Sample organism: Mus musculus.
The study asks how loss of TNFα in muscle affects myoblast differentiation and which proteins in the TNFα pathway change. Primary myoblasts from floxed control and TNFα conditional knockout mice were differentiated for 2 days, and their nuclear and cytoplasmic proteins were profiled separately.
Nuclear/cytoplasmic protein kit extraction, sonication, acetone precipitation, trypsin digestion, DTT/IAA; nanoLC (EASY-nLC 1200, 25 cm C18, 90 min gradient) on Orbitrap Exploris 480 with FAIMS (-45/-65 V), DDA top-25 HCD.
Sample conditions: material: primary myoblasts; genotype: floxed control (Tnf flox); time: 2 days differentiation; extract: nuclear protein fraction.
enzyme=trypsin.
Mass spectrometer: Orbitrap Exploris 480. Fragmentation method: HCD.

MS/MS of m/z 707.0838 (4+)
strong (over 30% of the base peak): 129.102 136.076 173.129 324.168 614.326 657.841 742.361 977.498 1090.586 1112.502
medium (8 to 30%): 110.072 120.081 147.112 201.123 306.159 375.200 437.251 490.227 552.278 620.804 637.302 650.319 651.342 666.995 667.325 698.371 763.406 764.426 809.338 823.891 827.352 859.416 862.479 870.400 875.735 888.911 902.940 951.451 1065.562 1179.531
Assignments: {"y3": 375.200, "y4": 490.227, "y5": 637.302, "y9": 1112.502, "y10^2": 620.804, "y13^2": 742.361, "y14^2": 823.891, "y15^2": 859.416, "y16^2": 902.940, "y17^2": 951.451, "y18^3": 666.995, "y24^3": 875.735, "b2": 201.123, "b8": 827.352, "b12": 1179.531, "b8-H2O": 809.338, "a2": 173.129, "immonium H": 110.072, "immonium F": 120.081, "immonium Y": 136.076, "y18^3 isotope": 667.325}
Peptide: SLEGDHSTPPSAYGSVKPYTNFDAER
Confidence in the match: very likely
Chemical formula: C123H181N33O44; Precursor error: +4.3 ppm; Intensity explained: 43%; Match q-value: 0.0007; Organism: Mus musculus; Neutral mass: 2824.306 Da; Stretches of unproven order: S1-L2, E3-T8, G14-V16, P18-N21, A24-R26